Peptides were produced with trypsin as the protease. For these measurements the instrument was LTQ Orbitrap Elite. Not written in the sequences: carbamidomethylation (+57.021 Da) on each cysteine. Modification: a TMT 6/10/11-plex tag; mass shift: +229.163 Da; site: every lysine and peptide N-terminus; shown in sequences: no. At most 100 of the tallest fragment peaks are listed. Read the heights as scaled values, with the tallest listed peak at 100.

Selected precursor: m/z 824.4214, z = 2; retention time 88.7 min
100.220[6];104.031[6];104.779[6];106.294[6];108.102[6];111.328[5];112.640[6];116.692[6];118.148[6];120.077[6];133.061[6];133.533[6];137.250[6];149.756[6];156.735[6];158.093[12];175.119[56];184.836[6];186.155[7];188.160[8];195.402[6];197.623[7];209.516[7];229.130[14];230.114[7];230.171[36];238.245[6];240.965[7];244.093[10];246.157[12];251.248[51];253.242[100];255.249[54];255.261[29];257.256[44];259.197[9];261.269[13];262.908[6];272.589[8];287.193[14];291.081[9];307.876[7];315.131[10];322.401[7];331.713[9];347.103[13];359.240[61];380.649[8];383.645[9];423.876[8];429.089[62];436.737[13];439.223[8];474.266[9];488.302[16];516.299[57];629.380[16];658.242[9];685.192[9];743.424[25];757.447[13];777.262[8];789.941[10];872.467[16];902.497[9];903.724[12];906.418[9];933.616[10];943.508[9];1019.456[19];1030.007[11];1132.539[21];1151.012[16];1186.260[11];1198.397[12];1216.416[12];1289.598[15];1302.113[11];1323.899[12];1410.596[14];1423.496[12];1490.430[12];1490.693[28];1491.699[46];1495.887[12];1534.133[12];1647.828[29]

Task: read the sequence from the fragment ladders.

From precursor m/z 824.4214 and charge 2+, the neutral mass comes to 1646.828 Da.

Start at 19.018 (water plus a proton) and follow the y series from the C-terminus:
y1 175.119: +156.101 = R
y2 246.157: +71.038 = A
y3 359.240: +113.083 = L/I
y4 474.266: +115.026 = D
y ion 1019.456: +545.190 = residues left unassigned
y ion 1132.539: +113.083 = L/I
Beyond the last y ion, up to the whole peptide (MH+): 515.30 = residues left unassigned

b series from the N-terminal end, starting value H+ (1.007):
b1 287.193: +286.186 = G with the terminal +229.16
b3 516.299: +229.106 = possibly Q + T (order not shown)
b4 629.380: +113.081 = L/I
b5 743.424: +114.044 = N
b6 872.467: +129.043 = E
b7 943.508: +71.041 = A
b ion 1289.598: +346.090 = possibly C(+57.02) + W (order not shown)
How far from the last b ion to MH+ minus water? 340.23 = residues left unassigned

From b 943.508, y 474.266 and the neutral mass: 231.07 = possibly A + C(+57.02) (order not shown)

Partial sequence: G{229.106}LNEA{231.07}DLAR. L = Leu or Ile.

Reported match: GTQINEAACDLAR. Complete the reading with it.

Gap 229.106 -> TQ (229.106)
Gap 231.07 -> AC[Carbamidomethyl] (231.068)
Calculated mass 1646.825 Da; observed 1646.828 Da.

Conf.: firm
Identified fragments:
y1+	175.12
y2+	246.16
y3+	359.24
y4+	474.27
y9+	1019.46
y10+	1132.54
b1+	287.19
b3+	516.30
b4+	629.38
b5+	743.42
b6+	872.47
b7+	943.51
b10+	1289.60
y1-NH3+	158.09
y2-NH3+	229.13
a1+	259.20
a3+	488.30
precursor+	1647.83
internal NEA	315.13
internal ACD	347.10
whole tag	230.17